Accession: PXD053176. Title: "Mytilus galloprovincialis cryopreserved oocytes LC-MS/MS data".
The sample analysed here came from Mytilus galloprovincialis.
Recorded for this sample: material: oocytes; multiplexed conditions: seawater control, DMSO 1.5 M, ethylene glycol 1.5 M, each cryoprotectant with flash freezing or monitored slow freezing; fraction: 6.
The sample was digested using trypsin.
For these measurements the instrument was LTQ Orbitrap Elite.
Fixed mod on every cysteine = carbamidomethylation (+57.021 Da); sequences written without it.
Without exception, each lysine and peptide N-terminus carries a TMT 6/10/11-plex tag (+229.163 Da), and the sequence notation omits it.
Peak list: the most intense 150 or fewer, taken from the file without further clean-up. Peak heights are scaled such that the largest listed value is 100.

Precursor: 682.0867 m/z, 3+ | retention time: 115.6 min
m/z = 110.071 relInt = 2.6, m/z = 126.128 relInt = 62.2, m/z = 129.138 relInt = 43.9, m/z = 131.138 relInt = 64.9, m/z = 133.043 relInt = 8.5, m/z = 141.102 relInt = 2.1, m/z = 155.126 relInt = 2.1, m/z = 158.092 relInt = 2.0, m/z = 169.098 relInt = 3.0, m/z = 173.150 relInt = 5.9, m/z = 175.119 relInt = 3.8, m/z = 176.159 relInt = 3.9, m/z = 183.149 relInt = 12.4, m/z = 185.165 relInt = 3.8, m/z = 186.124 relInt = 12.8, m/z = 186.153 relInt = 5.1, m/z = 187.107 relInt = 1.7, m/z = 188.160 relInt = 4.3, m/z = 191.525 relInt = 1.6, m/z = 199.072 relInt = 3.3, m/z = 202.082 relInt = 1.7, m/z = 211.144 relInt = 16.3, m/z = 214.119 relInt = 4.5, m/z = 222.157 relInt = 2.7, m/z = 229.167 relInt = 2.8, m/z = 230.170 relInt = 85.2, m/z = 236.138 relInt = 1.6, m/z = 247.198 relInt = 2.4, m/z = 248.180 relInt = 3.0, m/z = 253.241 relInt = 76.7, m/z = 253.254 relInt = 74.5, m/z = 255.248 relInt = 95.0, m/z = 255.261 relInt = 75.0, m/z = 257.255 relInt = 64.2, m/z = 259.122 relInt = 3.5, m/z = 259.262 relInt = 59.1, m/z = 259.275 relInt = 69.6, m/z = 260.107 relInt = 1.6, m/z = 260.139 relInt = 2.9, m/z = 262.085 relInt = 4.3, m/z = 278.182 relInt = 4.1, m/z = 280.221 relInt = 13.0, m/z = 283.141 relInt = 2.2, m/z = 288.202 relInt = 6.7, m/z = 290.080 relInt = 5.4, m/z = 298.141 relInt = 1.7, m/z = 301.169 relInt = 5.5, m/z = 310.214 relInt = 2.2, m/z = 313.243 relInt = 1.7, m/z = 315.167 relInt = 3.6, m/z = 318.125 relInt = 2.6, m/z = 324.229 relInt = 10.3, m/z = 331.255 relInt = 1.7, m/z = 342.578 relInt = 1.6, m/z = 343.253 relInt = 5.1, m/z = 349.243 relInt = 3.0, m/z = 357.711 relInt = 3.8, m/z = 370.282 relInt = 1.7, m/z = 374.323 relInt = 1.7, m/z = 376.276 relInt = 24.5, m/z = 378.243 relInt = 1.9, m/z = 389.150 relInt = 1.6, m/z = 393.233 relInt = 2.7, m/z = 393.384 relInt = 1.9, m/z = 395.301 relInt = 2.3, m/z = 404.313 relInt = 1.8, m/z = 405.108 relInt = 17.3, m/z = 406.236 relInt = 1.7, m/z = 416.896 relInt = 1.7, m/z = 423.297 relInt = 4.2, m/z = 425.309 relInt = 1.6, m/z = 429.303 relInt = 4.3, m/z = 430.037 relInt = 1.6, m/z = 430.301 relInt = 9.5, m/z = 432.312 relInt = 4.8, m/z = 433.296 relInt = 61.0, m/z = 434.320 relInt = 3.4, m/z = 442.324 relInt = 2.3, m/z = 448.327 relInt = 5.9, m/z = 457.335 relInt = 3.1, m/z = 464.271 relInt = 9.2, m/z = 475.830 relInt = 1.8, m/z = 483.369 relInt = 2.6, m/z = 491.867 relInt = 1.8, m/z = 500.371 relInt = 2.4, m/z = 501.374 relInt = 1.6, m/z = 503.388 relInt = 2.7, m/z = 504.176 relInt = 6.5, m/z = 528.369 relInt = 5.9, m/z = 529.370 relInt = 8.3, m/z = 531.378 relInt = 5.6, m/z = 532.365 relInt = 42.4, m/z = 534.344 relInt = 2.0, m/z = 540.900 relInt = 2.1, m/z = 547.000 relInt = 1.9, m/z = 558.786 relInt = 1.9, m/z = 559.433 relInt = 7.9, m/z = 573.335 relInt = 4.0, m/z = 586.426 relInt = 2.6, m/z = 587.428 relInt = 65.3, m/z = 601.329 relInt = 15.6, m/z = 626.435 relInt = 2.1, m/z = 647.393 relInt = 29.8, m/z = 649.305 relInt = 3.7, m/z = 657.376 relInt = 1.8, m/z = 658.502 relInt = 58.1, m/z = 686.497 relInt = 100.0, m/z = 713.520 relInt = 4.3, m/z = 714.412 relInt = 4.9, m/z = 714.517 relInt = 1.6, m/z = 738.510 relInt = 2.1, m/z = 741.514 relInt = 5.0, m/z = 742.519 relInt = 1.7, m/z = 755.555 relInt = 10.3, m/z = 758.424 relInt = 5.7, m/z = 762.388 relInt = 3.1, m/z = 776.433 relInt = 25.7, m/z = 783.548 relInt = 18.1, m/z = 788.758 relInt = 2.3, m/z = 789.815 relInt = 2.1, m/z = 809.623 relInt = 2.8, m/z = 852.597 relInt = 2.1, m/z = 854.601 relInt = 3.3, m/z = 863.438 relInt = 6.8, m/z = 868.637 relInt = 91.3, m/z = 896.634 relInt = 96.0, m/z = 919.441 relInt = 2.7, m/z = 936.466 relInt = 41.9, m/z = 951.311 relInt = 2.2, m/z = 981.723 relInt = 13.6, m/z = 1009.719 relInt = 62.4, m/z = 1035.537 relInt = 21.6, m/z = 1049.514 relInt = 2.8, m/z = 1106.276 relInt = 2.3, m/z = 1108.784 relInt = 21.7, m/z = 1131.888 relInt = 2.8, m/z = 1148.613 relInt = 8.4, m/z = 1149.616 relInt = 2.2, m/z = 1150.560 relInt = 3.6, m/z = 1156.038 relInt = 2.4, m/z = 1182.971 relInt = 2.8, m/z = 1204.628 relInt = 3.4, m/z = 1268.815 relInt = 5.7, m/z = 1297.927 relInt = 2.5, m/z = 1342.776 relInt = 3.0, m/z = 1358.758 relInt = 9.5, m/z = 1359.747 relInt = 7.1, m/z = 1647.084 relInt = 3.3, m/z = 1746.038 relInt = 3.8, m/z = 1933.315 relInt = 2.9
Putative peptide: KVPILVCEDVGK (almost certain)
Cleavages seen: 11 of 11
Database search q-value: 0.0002
Residues whose order the peaks leave open: none
Identified fragments:
686.497 b2
896.634 b4
868.637 a4
230.170 cleaved tag
587.428 b1
131.138 reporter
1009.719 b5
126.128 reporter
433.296 y2
658.502 a2
129.138 reporter
532.365 y3
936.466 y6
647.393 y4
776.433 y5
376.276 y1
1108.784 b6
1035.537 y7
783.548 b3
405.108 internal-CED
211.144 internal-PI
981.723 a5
183.149 internal-PI-CO
324.229 internal-PIL
755.555 a3
1358.758 y10
133.043 immonium C(cam)
1148.613 y8
559.433 a1
504.176 internal-VCED
758.424 y5-H2O
1268.815 b7
290.080 internal-CE
262.085 internal-CE-CO
423.297 internal-VPIL
919.441 y6-NH3
310.214 internal-VPI
1149.616 y8 13C
389.150 internal-VCE
260.107 internal-VC